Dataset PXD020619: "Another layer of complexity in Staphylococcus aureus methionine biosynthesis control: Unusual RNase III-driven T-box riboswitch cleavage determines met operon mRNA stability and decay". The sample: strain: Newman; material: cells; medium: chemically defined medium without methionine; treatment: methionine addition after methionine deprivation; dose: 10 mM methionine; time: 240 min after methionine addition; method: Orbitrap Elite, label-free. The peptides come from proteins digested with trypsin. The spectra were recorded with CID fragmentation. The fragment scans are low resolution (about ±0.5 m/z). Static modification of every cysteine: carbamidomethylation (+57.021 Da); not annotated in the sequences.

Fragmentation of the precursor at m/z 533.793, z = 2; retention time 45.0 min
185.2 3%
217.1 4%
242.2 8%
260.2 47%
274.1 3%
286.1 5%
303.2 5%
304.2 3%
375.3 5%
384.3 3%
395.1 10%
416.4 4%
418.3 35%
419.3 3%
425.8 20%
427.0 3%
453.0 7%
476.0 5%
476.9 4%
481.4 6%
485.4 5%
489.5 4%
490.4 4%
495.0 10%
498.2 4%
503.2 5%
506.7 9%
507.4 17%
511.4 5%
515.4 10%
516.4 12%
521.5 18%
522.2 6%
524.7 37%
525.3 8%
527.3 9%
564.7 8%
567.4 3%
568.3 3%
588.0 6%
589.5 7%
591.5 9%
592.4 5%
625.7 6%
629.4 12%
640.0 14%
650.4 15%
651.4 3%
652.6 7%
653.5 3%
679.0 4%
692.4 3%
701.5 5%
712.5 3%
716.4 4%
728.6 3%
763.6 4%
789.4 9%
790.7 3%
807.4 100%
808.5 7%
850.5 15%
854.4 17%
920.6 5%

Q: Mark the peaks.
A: y2+ +LK at 260.2, y3+ +D at 375.3, y5+ +FK at 650.4, y7+ +SI at 850.5, y7++ at 425.8, b2+ +SE at 217.1, b6+ at 692.4, b7+ +D at 807.4, b8+ +L at 920.6, y2-H2O+ at 242.2, b3-H2O+ at 286.1, b7-H2O+ at 789.4, p-H2O++ at 524.7, y5+ iso1 at 651.4, b7+ iso1 at 808.5

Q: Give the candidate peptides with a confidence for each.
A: SESIFKDLK (confidence 0.99)

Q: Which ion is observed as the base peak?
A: The ion at m/z 807.4 is b7+, corresponding to the first 7 residues (SESIFKD), charge 1+.

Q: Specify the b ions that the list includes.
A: b2, b6, b7 and b8.